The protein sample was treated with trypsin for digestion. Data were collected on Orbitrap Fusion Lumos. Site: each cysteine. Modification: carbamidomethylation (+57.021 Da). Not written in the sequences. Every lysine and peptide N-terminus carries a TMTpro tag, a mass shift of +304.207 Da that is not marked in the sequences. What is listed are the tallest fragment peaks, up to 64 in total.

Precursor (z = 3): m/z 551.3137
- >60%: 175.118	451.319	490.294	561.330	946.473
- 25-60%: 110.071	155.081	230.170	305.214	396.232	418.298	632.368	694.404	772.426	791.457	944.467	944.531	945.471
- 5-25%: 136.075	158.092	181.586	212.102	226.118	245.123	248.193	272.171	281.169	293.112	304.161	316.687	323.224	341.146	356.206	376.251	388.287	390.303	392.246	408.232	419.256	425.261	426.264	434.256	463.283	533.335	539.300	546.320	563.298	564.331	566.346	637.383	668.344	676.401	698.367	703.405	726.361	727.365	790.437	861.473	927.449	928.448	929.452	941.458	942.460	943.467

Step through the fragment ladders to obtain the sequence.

In neutral form, the 3+ precursor at m/z 551.3137 has a mass of 1650.919 Da.

y series, read from the C-terminus, beginning at water plus a proton (19.018):
y1 451.319: +432.301 = K(+304.21)
y2 566.346: +115.027 = D
y3 637.383: +71.037 = A
y4 694.404: +57.021 = G
y5 791.457: +97.053 = P
From the last y ion up to MH+: 860.47 = an unread stretch

b ions in order from the N-terminus, measured from a proton (1.007):
b1 419.256: +418.249 = N with the terminal +304.21
b2 490.294: +71.038 = A
b3 561.330: +71.036 = A
b4 632.368: +71.038 = A
b5 703.405: +71.037 = A
b6 790.437: +87.032 = S
b7 861.473: +71.036 = A

So the match is NAAAASAPGADK, and its mass works out to 1650.919 Da.

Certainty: secure
Annotated peaks: b3 (561.330), y1 (451.319), b2 (490.294), cleaved tag (305.214), b4 (632.368), y4 (694.404), y5 (791.457), b6-H2O (772.426), y5(2+) (396.232), b1 (419.256), y2 (566.346), b5 (703.405), y3 (637.383), b6 (790.437), int APG (226.118), a3 (533.335), int PGAD (341.146), b7 (861.473)